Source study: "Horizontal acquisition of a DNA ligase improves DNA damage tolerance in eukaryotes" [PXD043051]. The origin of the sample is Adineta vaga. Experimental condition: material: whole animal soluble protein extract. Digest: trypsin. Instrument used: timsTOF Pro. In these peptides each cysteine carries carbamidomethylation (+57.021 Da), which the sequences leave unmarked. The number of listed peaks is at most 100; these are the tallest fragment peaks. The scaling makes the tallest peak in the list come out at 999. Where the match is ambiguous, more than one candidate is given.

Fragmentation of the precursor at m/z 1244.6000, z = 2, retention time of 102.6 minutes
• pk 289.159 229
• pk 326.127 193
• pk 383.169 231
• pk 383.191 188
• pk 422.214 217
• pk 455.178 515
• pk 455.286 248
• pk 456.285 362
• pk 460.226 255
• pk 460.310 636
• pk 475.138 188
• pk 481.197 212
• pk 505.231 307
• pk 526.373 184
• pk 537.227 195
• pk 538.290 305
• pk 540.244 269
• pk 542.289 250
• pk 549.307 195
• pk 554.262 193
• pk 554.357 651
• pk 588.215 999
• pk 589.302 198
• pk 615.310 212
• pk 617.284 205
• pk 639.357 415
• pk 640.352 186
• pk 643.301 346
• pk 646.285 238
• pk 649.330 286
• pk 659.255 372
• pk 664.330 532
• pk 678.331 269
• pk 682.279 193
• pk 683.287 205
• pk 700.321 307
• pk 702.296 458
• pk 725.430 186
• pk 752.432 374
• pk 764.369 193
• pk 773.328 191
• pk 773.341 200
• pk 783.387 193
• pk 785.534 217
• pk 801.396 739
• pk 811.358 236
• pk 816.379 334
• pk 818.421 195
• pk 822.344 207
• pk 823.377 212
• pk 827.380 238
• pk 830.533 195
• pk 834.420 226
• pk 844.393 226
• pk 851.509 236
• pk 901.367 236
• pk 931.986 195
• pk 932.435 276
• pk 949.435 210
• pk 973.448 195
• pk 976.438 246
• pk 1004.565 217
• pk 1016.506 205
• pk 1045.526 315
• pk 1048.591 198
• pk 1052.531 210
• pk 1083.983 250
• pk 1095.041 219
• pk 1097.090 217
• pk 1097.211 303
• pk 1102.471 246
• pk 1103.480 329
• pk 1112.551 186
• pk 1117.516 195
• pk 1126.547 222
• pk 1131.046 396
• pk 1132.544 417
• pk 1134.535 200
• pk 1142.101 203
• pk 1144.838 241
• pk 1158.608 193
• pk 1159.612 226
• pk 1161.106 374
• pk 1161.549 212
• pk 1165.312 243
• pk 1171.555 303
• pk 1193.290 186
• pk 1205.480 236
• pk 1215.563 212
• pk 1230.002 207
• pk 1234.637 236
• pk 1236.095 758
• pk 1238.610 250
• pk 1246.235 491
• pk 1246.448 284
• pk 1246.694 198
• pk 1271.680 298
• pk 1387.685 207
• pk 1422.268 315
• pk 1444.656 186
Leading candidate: LDEDDIAACVLDIIMHGSEMLK
Confidence: high, 90%
Next best: none close
Modified residues: only the fixed ones; Chemical formula: C105H174N26O37S3; Theoretical neutral mass: 2487.1695 Da; Mass error: +6.4 ppm; Share of listed intensity explained: 24%; Stretches of unproven order: L1-D5, I6-V10, G17-L21
Ion assignments: 326.127 [int MHG], 455.178 [b4-H2O], 455.286 [int LDII], 588.215 [b5], 589.302 [y5-H2O], 664.330 [y6], 683.287 [b6-H2O], 783.387 [y7-H2O], 801.396 [y7], 932.435 [y8], 1045.526 [y9], 1102.471 [b10], 1103.480 [b10 iso1], 1158.608 [y10], 1159.612 [y10 iso1], 1171.555 [b21++], 1215.563 [b11], 1236.095 [precursor-NH3++]